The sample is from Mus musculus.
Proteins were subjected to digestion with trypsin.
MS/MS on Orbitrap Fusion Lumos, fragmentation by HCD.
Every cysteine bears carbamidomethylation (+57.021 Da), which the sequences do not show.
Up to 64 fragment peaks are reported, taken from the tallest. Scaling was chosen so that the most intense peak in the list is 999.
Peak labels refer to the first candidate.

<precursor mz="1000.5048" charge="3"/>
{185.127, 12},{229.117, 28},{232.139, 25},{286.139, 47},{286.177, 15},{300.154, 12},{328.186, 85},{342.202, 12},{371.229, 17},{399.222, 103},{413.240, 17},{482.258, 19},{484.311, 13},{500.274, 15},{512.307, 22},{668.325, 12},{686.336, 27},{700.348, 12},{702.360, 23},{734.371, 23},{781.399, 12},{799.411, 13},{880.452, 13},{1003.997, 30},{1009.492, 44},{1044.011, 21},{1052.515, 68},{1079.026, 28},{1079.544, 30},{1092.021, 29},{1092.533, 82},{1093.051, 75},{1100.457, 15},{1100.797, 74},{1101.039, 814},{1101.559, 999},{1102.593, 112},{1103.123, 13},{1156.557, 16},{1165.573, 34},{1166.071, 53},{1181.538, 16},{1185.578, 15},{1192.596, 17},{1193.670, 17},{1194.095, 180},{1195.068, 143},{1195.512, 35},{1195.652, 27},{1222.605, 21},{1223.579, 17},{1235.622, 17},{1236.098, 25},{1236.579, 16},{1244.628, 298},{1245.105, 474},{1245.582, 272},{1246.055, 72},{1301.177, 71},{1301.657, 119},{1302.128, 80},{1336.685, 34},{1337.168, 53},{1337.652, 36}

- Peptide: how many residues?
  28 residues in total.

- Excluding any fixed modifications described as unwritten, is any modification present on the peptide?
  No modifications to list.

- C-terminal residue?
  Arginine, written R.

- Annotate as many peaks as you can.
  y2 +GR	232.139
y8	880.452
y9 +E	1009.492
y11 +GD	1181.538
y12 +R	1337.652
y18++	1003.997
y19++ +P	1052.515
y20++ +P	1101.039
y21++ +E	1165.573
y22++ +G	1194.095
y25++ +AIT	1336.685
b2 +LD	229.117
b3 +V	328.186
b4 +A	399.222
b5 +I	512.307
b8 +TGE	799.411
y19-NH3++	1044.011
y20-NH3++	1092.533
y21-H2O++	1156.557
y22-NH3++	1185.578
y23-NH3++	1236.098
b21-NH3++	1101.559
a4	371.229
a5	484.311
internal AI	185.127
internal DVA	286.139
internal AIT	286.177
y21++ 13C	1166.071

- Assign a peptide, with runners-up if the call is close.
  LDVAITGEPPPTATWLRGDEVFTATEGR [confident, 99%]

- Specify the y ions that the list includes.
  y2, y8, y9, y11, y12, y18, y19, y20, y21, y22 and y25.

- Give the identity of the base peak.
  m/z 1101.559 = b21-NH3++; the first 21 residues (LDVAITGEPPPTATWLRGDEV), charge 2+ after loss of ammonia.